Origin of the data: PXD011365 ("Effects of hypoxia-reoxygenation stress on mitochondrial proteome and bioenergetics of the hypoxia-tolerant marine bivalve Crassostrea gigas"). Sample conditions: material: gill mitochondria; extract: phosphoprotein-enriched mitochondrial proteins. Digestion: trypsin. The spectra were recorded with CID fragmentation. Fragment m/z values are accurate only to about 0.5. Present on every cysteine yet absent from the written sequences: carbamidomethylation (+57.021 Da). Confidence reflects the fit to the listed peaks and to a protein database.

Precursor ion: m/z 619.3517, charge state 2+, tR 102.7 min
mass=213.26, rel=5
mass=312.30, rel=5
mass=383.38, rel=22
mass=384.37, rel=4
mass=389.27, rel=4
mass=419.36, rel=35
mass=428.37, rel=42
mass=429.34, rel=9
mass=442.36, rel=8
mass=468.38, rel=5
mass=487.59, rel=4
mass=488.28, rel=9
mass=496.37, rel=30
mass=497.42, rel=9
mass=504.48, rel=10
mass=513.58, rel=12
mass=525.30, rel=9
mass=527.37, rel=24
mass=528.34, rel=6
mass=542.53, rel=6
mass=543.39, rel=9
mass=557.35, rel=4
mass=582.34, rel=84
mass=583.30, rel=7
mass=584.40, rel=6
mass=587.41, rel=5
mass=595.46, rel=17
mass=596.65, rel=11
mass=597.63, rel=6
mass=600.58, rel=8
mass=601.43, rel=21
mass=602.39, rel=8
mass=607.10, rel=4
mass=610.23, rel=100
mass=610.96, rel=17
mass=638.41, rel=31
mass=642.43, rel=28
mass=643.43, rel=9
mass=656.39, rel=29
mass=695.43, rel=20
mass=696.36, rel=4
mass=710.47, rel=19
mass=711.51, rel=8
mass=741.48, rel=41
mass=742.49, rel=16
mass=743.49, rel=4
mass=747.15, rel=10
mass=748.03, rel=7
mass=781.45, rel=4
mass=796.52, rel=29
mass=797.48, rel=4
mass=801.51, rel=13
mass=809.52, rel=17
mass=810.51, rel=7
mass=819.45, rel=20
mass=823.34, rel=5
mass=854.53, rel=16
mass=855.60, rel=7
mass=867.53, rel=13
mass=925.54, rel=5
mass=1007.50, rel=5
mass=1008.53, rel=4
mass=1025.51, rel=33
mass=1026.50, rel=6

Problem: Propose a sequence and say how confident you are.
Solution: VISAATLYPFR (0.99)

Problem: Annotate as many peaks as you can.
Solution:
ion	m/z
b2	213.26
y3	419.36
b5	442.36
y9-H2O++	504.48
y9++	513.58
b6-H2O	525.30
b6	543.39
y4	582.34
y4 isotope	583.30
precursor-H2O++	610.23
b7-H2O	638.41
b7	656.39
y5	695.43
y5 isotope	696.36
y6	796.52
y6 isotope	797.48
b8-H2O	801.51
b8	819.45
y7	867.53
y9-H2O	1007.50
y9	1025.51
y9 isotope	1026.50